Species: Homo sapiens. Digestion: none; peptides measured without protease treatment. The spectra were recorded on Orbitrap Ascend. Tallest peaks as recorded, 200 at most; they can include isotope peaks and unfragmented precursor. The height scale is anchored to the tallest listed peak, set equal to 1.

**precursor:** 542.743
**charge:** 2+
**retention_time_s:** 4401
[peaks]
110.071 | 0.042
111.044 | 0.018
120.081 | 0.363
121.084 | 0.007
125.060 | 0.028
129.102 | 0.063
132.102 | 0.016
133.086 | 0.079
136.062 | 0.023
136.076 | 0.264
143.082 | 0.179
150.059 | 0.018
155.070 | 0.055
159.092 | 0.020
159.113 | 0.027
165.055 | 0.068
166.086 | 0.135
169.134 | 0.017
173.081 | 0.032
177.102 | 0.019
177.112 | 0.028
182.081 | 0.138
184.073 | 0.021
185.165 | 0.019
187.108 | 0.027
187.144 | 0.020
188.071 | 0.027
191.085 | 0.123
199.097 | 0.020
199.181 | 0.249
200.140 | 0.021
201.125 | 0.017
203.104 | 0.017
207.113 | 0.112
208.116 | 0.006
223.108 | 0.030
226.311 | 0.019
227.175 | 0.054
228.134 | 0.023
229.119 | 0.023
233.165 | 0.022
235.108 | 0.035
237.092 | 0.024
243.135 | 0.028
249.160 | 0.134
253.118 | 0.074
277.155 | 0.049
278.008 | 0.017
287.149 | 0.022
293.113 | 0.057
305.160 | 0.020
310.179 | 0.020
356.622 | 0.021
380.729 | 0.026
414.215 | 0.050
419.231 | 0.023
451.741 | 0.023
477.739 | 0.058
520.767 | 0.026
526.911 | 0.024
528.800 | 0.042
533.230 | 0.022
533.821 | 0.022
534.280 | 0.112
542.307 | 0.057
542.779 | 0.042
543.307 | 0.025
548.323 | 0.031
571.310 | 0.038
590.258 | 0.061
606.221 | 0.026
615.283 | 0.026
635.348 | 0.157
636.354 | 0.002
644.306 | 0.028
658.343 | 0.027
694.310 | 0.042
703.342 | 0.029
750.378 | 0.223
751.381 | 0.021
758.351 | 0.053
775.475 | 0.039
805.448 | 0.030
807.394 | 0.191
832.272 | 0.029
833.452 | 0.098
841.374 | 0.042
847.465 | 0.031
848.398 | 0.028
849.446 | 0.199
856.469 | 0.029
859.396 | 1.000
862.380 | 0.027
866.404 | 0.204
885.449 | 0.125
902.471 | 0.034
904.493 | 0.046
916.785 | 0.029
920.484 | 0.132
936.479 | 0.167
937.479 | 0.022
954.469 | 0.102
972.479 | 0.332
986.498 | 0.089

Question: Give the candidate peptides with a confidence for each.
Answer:
* SMYLHTEGF 90%

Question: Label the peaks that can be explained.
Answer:
ion	m/z
imm(H)	110.07
imm(F)	120.08
imm(F) M+1	121.08
imm(Y)	136.08
y1	166.09
a2	191.09
y2	223.11
y5	590.26
y6	703.34
y7-H2O	848.40
b7	862.38
y7	866.40
Likely interfering peptide: FSVDSPRIY [z=2] - y1 182.08, b2 235.11, y4 548.32, y5 635.35, y6 750.38, y7 849.45, b8 902.47, y8 936.48